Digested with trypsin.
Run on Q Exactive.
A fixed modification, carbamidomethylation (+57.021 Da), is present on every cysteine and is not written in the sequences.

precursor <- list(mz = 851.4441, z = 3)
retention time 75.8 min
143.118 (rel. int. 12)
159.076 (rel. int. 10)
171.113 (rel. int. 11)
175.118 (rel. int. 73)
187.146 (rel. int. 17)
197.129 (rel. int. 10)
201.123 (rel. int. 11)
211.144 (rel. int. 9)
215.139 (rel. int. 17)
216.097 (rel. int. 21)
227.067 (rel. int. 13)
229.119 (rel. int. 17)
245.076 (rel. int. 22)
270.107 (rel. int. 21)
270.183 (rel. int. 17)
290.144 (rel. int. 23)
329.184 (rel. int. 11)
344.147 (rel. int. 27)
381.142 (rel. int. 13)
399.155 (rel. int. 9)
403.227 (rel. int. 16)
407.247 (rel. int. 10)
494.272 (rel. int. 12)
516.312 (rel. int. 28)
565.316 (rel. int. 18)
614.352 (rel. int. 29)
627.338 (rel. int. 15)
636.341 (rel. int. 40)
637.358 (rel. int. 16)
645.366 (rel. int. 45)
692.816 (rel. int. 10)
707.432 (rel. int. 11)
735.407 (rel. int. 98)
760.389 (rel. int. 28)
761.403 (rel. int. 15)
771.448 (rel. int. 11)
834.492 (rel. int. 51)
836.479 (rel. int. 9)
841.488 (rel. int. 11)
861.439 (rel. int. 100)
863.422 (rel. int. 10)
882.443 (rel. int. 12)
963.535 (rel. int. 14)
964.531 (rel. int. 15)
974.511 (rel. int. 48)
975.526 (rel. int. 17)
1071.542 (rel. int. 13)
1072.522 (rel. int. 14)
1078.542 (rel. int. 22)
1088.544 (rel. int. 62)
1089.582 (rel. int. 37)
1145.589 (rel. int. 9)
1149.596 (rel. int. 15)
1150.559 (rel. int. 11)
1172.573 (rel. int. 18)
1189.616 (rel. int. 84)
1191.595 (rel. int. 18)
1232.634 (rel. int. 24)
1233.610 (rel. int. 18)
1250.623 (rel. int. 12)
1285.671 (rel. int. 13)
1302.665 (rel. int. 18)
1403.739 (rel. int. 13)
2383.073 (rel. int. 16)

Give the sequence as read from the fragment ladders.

With a charge of 3+, the precursor at m/z 851.4441 amounts to 2551.310 Da as a neutral molecule.

y ladder as read from the C-terminus, with water plus a proton (19.018) as the base:
y1 175.118: +156.100 = R
y2 290.144: +115.026 = D
y3 403.227: +113.083 = L/I
y4 516.312: +113.085 = L/I
y5 645.366: +129.054 = E
y6 760.389: +115.023 = D
y7 861.439: +101.050 = T
y8 974.511: +113.072 = L/I
y9 1088.544: +114.033 = N
y11 1302.665: +214.121 = a gap consistent with L/I + T
Last y ion to MH+: 1249.65 = a gap, left open

b series, read from the N-terminus, beginning at a proton (1.007):
b ion 270.183: +269.176 = a gap consistent with L/I + R
b ion 407.247: +137.064 = H
b ion 494.272: +87.025 = S
b ion 565.316: +71.044 = A
b ion 636.341: +71.025 = A
b ion 735.407: +99.066 = V
b ion 834.492: +99.085 = V
b ion 963.535: +129.043 = E
b ion 1078.542: +115.007 = D
b ion 1149.596: +71.054 = A

Joining the ladders at b 1149.596 and y 1302.665: 101.06 = T

Result: <269.176>HSAAVVEDAT<214.121>NLTDELLDR, incomplete where a mass is shown. L is written for L/I.

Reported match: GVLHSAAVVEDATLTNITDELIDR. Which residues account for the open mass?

269.176 = GVL (calculated 269.174)
214.121 = LT (calculated 214.132)
Peptide mass: 2551.313 Da (calculated).

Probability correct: 99%
Fragment matches:
* 143.118 = int. AV-CO
* 159.076 = int. SA
* 171.113 = int. AV
* 175.118 = y1
* 187.146 = int. TL-CO
* 197.129 = int. TL-H2O
* 201.123 = int. VE-CO
* 215.139 = int. TL
* 216.097 = int. TN
* 227.067 = int. ED-H2O
* 229.119 = int. VE
* 245.076 = int. ED
* 270.183 = b3
* 290.144 = y2
* 329.184 = int. LTN
* 344.147 = int. VED
* 403.227 = y3
* 407.247 = b4
* 494.272 = b5
* 516.312 = y4
* 565.316 = b6
* 627.338 = y5-H2O
* 636.341 = b7
* 645.366 = y5
* 735.407 = b8
* 760.389 = y6
* 834.492 = b9
* 861.439 = y7
* 963.535 = b10
* 964.531 = b10 13C
* 974.511 = y8
* 1071.542 = y9-NH3
* 1078.542 = b11
* 1088.544 = y9
* 1149.596 = b12
* 1172.573 = y10-NH3
* 1189.616 = y10
* 1232.634 = b13-H2O
* 1250.623 = b13
* 1285.671 = y11-NH3
* 1302.665 = y11
* 1403.739 = y12